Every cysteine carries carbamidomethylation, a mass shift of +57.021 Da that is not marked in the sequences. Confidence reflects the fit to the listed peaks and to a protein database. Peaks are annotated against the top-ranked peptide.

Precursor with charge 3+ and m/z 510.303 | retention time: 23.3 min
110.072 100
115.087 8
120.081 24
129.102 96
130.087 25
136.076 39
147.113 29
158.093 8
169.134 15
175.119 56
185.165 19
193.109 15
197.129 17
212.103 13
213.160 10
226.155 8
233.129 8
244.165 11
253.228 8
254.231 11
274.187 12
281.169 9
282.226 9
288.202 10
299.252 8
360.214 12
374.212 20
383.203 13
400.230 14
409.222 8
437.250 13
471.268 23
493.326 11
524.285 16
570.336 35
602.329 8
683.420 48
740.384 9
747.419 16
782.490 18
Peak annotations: 175.119 [y1]; 400.230 [y3]; 471.268 [y4]; 570.336 [y5]; 683.420 [y6]; 782.490 [y7]; 226.155 [b2]; 747.419 [b7]; 374.212 [b7(2+)]; 158.093 [y1-NH3]; 383.203 [y3-NH3]; 169.134 [int(PV-CO)]; 185.165 [int(VL-CO)]; 197.129 [int(PV)]; 213.160 [int(VL)]; 110.072 [imm. H]
Call: KPVVEGHVLVAPQR
Confidence: high, 99%
Elemental formula: C69H117N21O18
Theoretical neutral mass: 1527.8885 Da
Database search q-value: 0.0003
Measured neutral mass: 1527.887 Da
Residues whose order the peaks leave open: K1-P2, V3-H7, P12-Q13

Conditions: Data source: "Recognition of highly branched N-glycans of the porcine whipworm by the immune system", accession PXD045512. The analysed material came from Trichuris suis. Digestion of the proteins employed trypsin. The spectra were recorded on Q Exactive.